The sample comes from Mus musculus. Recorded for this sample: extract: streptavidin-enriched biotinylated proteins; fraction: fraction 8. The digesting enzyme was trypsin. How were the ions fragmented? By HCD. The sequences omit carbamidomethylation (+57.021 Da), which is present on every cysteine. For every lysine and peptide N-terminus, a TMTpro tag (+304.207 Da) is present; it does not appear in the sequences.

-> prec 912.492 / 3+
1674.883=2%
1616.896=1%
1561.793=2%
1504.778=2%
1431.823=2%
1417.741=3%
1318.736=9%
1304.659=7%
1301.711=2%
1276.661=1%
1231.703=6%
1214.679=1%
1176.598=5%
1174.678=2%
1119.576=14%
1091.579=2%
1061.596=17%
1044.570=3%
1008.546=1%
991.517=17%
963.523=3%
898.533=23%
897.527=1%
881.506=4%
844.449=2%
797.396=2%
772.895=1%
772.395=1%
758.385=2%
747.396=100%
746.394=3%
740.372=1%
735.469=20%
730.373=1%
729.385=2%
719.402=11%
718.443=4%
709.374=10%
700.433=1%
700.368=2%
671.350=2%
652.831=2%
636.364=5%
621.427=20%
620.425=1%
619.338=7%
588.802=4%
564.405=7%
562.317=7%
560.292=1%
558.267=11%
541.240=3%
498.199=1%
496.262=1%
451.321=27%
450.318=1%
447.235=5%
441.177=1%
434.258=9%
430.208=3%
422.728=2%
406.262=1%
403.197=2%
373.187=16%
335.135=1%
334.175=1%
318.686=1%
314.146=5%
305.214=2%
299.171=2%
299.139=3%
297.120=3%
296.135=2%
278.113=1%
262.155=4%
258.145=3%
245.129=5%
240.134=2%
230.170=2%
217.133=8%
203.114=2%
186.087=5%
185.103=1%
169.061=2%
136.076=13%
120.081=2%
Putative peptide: EQGQPFQGQLSGLYYNGLK 0.99
Mods: only the fixed ones; Intensity explained: 85%; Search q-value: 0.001; Protein's organism: Mus musculus; Residues whose order the peaks leave open: none
What each peak is: 120.08 = imm(F), 136.08 = imm(Y), 186.09 = int QG, 217.13 = int PF-CO, 240.13 = int LSG-H2O, 245.13 = int PF, 258.15 = int LSG, 278.11 = int YN, 299.17 = int GQL, 305.21 = whole tag, 314.15 = int QGQ, 334.18 = int GLY, 335.14 = int YNG, 373.19 = int QPF, 406.26 = a1, 430.21 = int GQPF, 434.26 = b1, 441.18 = int YYN, 451.32 = y1, 498.20 = int YYNG, 558.27 = int PFQGQ, 562.32 = b2, 564.41 = y2, 619.34 = b3, 621.43 = y3, 671.35 = int PFQGQL, 718.44 = y4-NH3, 719.40 = a4, 729.39 = b4-H2O, 730.37 = b4-NH3, 735.47 = y4, 747.40 = b4, 844.45 = b5, 881.51 = y5-NH3, 898.53 = y5, 963.52 = a6, 991.52 = b6, 1044.57 = y6-NH3, 1061.60 = y6, 1091.58 = a7, 1119.58 = b7, 1174.68 = y7, 1176.60 = b8, 1214.68 = y8-NH3, 1231.70 = y8, 1276.66 = a9, 1301.71 = y9-NH3, 1304.66 = b9, 1318.74 = y9, 1417.74 = b10, 1431.82 = y10, 1504.78 = b11, 1561.79 = b12, 1616.90 = y12, 1674.88 = b13